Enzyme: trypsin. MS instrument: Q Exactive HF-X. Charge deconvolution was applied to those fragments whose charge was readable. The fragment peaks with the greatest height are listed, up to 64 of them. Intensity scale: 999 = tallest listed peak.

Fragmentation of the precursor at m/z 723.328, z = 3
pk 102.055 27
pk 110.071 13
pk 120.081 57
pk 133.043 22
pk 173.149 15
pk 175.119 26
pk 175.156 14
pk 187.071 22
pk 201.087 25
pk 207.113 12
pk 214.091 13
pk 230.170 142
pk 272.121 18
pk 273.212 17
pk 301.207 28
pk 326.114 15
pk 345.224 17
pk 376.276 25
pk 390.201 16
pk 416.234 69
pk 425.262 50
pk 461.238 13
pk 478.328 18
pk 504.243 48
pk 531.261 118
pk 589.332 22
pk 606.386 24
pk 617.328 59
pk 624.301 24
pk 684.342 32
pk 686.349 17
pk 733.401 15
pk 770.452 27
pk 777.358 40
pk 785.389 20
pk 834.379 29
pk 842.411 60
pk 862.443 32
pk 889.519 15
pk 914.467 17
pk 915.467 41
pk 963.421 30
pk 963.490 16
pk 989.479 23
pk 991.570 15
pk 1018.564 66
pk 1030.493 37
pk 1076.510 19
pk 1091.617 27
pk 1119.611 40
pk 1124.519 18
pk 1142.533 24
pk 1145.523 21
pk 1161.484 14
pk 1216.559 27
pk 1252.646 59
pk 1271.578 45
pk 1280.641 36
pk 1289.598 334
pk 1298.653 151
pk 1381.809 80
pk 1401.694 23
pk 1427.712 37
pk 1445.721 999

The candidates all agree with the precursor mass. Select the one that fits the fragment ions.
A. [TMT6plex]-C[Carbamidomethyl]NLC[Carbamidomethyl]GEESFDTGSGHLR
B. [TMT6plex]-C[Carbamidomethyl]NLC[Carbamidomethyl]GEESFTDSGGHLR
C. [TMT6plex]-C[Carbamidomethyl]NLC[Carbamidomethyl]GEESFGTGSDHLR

C
Match counts for b and y ions: 11 for A, 11 for B and 13 for C.

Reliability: very strong
Fragment matches:
imm. E	102.055
imm. H	110.071
imm. F	120.081
imm. C(cam)	133.043
y1	175.119
whole tag	230.170
b1	390.201
y3	425.262
b2	504.243
a3	589.332
b3	617.328
y6	684.342
b4	777.358
y7	785.389
b5	834.379
y8	842.411
b6	963.421
y9	989.479
y10	1076.510
b8-H2O	1161.484